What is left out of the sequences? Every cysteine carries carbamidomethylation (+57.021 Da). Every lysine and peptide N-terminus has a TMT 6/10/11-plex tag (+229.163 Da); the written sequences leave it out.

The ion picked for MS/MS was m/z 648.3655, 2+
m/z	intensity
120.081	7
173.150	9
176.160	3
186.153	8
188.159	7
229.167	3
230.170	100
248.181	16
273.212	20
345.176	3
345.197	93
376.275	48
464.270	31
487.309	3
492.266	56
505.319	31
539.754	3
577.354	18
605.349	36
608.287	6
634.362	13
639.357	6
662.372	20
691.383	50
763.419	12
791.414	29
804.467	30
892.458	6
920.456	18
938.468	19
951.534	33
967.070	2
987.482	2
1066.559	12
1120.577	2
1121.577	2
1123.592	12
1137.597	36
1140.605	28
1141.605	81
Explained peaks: y1 +K 376.275, y2 +E 505.319, y3 +E 634.362, y4 +G 691.383, y5 +L 804.467, y6 +F 951.534, b1 +D 345.197, b2 +F 492.266, b3 +L 605.349, b4 +G 662.372, b5 +E 791.414, b6 +E 920.456, y2-H2O 487.309, a2 464.270, a3 577.354, a5 763.419, a6 892.458, p-H2O²⁺ 639.357, Imm-F 120.081, whole tag 230.170
ID: DFLGEEK
Reliability: 0.99
Mods: only the fixed ones | Chemical formula: C53[13C]8H96N10[15N]2O18 | Theoretical neutral mass: 1294.7175 Da | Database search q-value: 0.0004 | Protein: Endoplasmic reticulum aminopeptidase 2 (ERAP2, Q6P179) | Position in protein: 467-473

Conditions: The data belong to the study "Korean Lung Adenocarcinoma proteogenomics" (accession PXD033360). The sample analysed here came from Homo sapiens. Experimental condition: material: lung tissue; clinical group: never-smoker lung adenocarcinoma without EGFR or ALK alteration; extract: tryptic peptides, high-pH reversed-phase fraction, global proteome; fraction: 8. The proteins had been digested by trypsin. MS instrument: Q Exactive | fragmentation: HCD.